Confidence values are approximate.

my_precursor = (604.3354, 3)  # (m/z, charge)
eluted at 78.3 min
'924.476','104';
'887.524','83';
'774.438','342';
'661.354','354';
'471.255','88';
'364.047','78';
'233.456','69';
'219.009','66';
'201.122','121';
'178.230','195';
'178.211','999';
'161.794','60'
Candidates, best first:
#1 DIK(gg)PENLLLGSAGELK, good
Chemical formula: C79H135N21O27
Monoisotopic mass: 1809.9836 Da
Precursor mass error: +0.4 ppm
Backbone bonds with an ion: 4 of 15
Protein's organism: Homo sapiens
Stretches of unproven order: D1-K3, P4-L7, G10-K16
Fragment assignments: {"a2": 201.122, "b3": 471.255, "y7": 661.354, "y8": 774.438, "y9": 887.524, "b7": 924.476}

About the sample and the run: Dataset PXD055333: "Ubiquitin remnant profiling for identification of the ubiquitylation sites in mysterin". Species of origin: Homo sapiens. Experimental condition: strain: HEK293T; material: cells; genotype: mysterin RING finger mutant (H4014N) overexpression; extract: K-ε-GG ubiquitin remnant peptide enrichment. The protein sample was treated with trypsin for digestion. Tandem mass spectra were obtained on Orbitrap Fusion Lumos by means of HCD fragmentation.